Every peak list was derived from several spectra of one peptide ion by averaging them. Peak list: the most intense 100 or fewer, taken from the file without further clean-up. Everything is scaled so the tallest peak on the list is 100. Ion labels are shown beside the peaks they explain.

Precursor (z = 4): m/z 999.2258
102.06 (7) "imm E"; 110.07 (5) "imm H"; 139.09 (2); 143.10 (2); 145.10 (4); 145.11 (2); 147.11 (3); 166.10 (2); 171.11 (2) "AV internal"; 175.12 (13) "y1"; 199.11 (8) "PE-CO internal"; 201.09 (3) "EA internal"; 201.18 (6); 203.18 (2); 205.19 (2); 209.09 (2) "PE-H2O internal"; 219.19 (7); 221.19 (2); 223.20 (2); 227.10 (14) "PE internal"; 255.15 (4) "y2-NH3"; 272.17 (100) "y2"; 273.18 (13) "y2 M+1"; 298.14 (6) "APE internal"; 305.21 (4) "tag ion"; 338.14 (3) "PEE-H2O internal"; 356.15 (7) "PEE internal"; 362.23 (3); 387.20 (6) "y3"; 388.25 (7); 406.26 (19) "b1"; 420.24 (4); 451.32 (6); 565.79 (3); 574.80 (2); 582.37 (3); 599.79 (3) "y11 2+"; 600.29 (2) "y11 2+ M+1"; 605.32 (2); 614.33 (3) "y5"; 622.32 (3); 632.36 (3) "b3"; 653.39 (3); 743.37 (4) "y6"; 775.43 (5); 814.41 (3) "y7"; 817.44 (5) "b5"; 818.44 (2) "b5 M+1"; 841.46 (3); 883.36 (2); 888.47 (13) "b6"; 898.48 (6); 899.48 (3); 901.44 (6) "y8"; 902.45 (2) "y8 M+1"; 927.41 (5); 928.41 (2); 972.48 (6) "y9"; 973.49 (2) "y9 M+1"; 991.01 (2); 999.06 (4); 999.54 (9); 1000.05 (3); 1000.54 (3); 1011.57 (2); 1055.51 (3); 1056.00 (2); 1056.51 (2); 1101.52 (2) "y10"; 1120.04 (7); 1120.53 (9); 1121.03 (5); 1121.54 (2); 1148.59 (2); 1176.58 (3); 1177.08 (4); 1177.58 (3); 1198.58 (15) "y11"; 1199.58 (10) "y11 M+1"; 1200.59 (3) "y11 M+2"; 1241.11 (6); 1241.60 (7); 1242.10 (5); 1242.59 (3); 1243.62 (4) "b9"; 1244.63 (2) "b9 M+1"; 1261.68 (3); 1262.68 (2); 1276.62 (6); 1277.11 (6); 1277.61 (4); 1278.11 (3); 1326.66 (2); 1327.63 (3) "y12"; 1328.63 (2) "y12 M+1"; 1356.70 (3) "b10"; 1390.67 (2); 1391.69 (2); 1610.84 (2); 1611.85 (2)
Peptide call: (+304.21)-TPEGQAPEEIIM(+15.99)DQHEEIEAVEPEASAEQVDPR
ID confidence: 0.98
Could also be: nothing close
PTMs: an iTRAQ 8-plex tag on the N-terminus and oxidation on M12
Chemical formula: C161[13C]7H265N44[15N]O65S
Theoretical neutral mass: 3992.8740 Da
Bond coverage: 17 of 32
Taxon: Escherichia coli
Residues the ladder does not order: P2-E3, G4-Q5, P7-E9, I11-V21, Q29-V30

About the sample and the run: Source organism: Escherichia coli. Fragmentation | HCD.